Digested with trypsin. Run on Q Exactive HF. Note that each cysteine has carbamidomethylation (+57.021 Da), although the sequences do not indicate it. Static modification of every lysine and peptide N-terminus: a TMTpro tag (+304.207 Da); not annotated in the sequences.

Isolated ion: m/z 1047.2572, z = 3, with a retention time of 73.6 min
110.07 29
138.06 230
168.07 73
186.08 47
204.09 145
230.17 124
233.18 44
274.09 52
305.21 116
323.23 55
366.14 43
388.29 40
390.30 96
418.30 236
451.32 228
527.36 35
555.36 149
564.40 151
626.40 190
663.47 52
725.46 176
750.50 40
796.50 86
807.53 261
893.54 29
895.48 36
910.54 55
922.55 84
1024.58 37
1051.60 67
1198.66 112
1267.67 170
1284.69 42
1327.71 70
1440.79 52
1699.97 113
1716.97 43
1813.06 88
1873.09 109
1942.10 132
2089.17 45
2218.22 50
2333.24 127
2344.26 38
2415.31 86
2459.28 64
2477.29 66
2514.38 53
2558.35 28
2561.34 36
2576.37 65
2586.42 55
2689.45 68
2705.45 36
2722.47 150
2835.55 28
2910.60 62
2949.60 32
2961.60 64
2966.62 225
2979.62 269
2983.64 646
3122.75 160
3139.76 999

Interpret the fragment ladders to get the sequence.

The precursor m/z of 1047.2572 at charge 3+ translates to a neutral mass of 3138.750 Da.

The y-ion series, read from the C-terminus, with a start of 19.018 (water plus a proton):
y1 451.32: +432.30 = K(+304.21)
y2 564.40: +113.08 = L/I
y3 663.47: +99.07 = V
y4 750.50: +87.03 = S
y5 807.53: +57.03 = G
y6 922.55: +115.02 = D
y7 1051.60: +129.05 = E
y8 1198.66: +147.06 = F
y9 1327.71: +129.05 = E
y10 1440.79: +113.08 = L/I
y11 1873.09: +432.30 = K(+304.21)
y(n) 2344.26: +471.17 = an unassigned stretch
y(n) 2415.31: +71.05 = A
y(n) 2514.38: +99.07 = V
y(n) 2722.47: +208.09 = a gap that could be A + H
From the last y ion to the whole peptide (MH+): 417.29 = L/I with the terminal +304.21

The b ions, taken from the N-terminus, build up from a proton (1.007):
b1 418.30: +417.29 = L/I with the terminal +304.21
b2 555.36: +137.06 = H
b3 626.40: +71.04 = A
b4 725.46: +99.06 = V
b5 796.50: +71.04 = A
b6 910.54: +114.04 = N
b7 1024.58: +114.04 = N
b9 1267.67: +243.09 = a gap that could be D + Q, or E + N, or G + W
b10 1699.97: +432.30 = K(+304.21)
b11 1813.06: +113.09 = L/I
b12 1942.10: +129.04 = E
b13 2089.17: +147.07 = F
b14 2218.22: +129.05 = E
b15 2333.24: +115.02 = D
b17 2477.29: +144.05 = a gap that could be G + S
b18 2576.37: +99.08 = V
b19 2689.45: +113.08 = L/I
From the final b ion to the full peptide (MH+, water subtracted): 432.30 = K(+304.21)

That gives LHAVANN{243.09}KLEFEDGSVLK; these steps do not settle the rest. L = Leu or Ile.

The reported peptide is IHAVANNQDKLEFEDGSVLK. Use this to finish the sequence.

243.09: QD, 243.086 by calculation
The peptide's calculated mass is 3138.749 Da.

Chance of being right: 99%
Peak annotations:
prec	3139.76
y5	807.53
b1	418.30
y1	451.32
b3	626.40
b4	725.46
b9	1267.67
y2	564.40
y19	2722.47
b2	555.36
b12	1942.10
b15	2333.24
cleaved tag	305.21
b10	1699.97
y8	1198.66
y11	1873.09
a1	390.30
b11	1813.06
b5	796.50
y16	2415.31
y6	922.55
y9	1327.71
b19	2689.45
y7	1051.60
b17	2477.29
b18	2576.37
b17-H2O	2459.28
b6	910.54
y17	2514.38
y10	1440.79
y3	663.47
b14	2218.22
b13	2089.17
y18-NH3 2+	1284.69
y4	750.50
y15	2344.26
b7	1024.58
y19-NH3	2705.45
a2	527.36
Imm-H	110.07
b18-H2O	2558.35